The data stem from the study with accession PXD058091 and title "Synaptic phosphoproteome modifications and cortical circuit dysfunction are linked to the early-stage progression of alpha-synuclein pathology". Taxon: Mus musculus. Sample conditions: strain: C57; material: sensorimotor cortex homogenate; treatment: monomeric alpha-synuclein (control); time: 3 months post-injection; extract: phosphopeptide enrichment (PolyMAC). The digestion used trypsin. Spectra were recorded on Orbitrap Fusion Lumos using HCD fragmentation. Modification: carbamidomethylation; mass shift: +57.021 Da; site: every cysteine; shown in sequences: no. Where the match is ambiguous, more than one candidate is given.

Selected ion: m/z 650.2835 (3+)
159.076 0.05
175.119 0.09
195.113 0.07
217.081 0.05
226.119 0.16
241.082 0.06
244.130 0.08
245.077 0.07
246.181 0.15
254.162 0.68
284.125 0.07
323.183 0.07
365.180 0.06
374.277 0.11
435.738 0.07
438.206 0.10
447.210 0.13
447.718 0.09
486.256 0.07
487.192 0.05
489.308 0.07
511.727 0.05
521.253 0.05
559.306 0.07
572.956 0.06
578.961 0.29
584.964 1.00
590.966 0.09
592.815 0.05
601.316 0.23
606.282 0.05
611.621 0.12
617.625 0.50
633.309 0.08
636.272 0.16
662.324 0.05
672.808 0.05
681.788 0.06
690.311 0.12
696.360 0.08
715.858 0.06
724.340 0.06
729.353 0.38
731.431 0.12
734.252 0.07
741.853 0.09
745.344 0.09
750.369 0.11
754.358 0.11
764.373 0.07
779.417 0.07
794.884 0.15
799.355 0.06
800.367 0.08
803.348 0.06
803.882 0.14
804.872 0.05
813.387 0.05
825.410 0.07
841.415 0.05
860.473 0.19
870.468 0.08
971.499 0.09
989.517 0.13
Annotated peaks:
246.181	y2
254.162	b2
323.183	b3-H3PO4
374.277	y3
486.256	y8-H2O^2
489.308	y4
559.306	y9^2
617.625	p-H3PO4^3
681.788	b11-H3PO4^2
715.858	y12-H3PO4^2
731.431	y6
734.252	b6-H3PO4
799.355	y13-H3PO4^2
803.348	b13-H3PO4^2
860.473	y7
971.499	y8-H2O
989.517	y8
Possible identities:
  RPS[Phospho]ES[Phospho]DKEEELDKVK: high
PTMs: phosphorylation on S3 and phosphorylation on S5
Matched intensity: 32%
Bond coverage: 8 of 14
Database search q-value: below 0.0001
Source protein: A-kinase anchor protein 12 (Akap12, Q9WTQ5)
Location: 611-625
Organism: Mus musculus
Measured neutral mass: 1947.829 Da